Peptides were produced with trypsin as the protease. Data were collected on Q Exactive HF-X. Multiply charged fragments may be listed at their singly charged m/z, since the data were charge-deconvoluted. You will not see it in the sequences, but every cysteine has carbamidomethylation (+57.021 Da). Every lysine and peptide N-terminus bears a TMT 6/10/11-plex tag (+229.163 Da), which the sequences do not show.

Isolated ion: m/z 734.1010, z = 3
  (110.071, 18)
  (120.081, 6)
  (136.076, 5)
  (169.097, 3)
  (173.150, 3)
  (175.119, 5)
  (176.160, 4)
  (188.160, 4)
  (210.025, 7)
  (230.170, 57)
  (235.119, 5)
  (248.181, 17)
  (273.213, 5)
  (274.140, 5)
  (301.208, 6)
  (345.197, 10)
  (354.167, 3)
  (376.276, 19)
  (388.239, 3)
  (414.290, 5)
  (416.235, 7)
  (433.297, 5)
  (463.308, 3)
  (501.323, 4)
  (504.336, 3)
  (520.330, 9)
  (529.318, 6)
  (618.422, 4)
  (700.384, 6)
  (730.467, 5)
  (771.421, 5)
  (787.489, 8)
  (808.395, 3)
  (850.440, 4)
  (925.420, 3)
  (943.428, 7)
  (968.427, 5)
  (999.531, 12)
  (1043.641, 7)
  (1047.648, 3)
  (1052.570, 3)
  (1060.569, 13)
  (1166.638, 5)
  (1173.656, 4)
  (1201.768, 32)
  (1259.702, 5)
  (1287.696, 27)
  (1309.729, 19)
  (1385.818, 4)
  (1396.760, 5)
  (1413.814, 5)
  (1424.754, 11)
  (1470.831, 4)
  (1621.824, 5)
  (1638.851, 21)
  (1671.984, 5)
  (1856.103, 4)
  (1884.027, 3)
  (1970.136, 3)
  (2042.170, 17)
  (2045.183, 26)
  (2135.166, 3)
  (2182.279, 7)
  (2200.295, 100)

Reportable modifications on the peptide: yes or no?
The answer is no.

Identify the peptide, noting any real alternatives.
1. DALGNAIDGKGPIGSK, 99%

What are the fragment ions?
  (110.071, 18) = unassigned
  (120.081, 6) = unassigned
  (136.076, 5) = unassigned
  (169.097, 3) = unassigned
  (173.150, 3) = unassigned
  (175.119, 5) = unassigned
  (176.160, 4) = unassigned
  (188.160, 4) = unassigned
  (210.025, 7) = unassigned
  (230.170, 57) = cleaved tag
  (235.119, 5) = unassigned
  (248.181, 17) = unassigned
  (273.213, 5) = unassigned
  (274.140, 5) = unassigned
  (301.208, 6) = unassigned
  (345.197, 10) = b1
  (354.167, 3) = unassigned
  (376.276, 19) = y1
  (388.239, 3) = a2
  (414.290, 5) = unassigned
  (416.235, 7) = b2
  (433.297, 5) = unassigned
  (463.308, 3) = y2
  (501.323, 4) = a3
  (504.336, 3) = unassigned
  (520.330, 9) = y3
  (529.318, 6) = b3
  (618.422, 4) = unassigned
  (700.384, 6) = b5
  (730.467, 5) = y5
  (771.421, 5) = b6
  (787.489, 8) = y6
  (808.395, 3) = unassigned
  (850.440, 4) = unassigned
  (925.420, 3) = unassigned
  (943.428, 7) = unassigned
  (968.427, 5) = unassigned
  (999.531, 12) = b8
  (1043.641, 7) = unassigned
  (1047.648, 3) = unassigned
  (1052.570, 3) = unassigned
  (1060.569, 13) = unassigned
  (1166.638, 5) = unassigned
  (1173.656, 4) = unassigned
  (1201.768, 32) = y8
  (1259.702, 5) = unassigned
  (1287.696, 27) = unassigned
  (1309.729, 19) = unassigned
  (1385.818, 4) = a10
  (1396.760, 5) = unassigned
  (1413.814, 5) = b10
  (1424.754, 11) = unassigned
  (1470.831, 4) = b11
  (1621.824, 5) = unassigned
  (1638.851, 21) = unassigned
  (1671.984, 5) = y13
  (1856.103, 4) = y15
  (1884.027, 3) = unassigned
  (1970.136, 3) = unassigned
  (2042.170, 17) = unassigned
  (2045.183, 26) = unassigned
  (2135.166, 3) = unassigned
  (2182.279, 7) = unassigned
  (2200.295, 100) = parent

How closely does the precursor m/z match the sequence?
The theoretical m/z is 734.1017, which gives an error of -0.9 ppm.

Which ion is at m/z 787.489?
m/z 787.489 is y6: the last 6 residues (GPIGSK), charge 1+.

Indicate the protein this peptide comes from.
ATP synthase F(1) complex subunit alpha, mitochondrial (ATP5F1A, P25705), residues 152 to 167.

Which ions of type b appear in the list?
b1, b2, b3, b5, b6, b8, b10 and b11.